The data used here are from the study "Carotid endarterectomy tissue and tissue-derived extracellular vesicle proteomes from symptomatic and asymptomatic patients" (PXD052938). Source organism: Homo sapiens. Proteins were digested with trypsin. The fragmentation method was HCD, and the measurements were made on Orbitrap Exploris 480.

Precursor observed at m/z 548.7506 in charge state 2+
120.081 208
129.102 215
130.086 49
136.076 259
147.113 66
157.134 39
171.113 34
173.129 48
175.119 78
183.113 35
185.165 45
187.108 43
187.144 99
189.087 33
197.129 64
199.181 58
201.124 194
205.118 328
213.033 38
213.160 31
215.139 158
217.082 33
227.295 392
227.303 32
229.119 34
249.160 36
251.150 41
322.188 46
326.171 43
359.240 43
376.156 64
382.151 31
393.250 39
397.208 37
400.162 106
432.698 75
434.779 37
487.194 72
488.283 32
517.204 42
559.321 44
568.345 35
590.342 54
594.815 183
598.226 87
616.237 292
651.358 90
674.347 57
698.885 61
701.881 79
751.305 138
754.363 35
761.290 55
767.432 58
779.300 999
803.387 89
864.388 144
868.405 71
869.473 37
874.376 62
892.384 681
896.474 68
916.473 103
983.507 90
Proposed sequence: DFHSEYIVS, secure, 99%
Modifications: none
Calculated mass: 1095.4873 Da
Mass error: -0.6 ppm
Intensity explained: 53%
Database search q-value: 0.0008
From protein: Apolipoprotein B-100 (APOB, P04114)
Protein's organism: Homo sapiens
Measured neutral mass: 1095.487 Da
What each peak is: immonium F = 120.08 | immonium Y = 136.08 | IV-CO internal = 185.17 | y2-H2O = 187.11 | SE-CO internal = 189.09 | y2 = 205.12 | IV internal = 213.16 | SE internal = 217.08 | b3-H2O = 382.15 | b3 = 400.16 | b4 = 487.19 | HSEY internal = 517.20 | b5-H2O = 598.23 | b5 = 616.24 | a6 = 751.31 | b6-H2O = 761.29 | b6 = 779.30 | a7 = 864.39 | b7-H2O = 874.38 | b7 = 892.38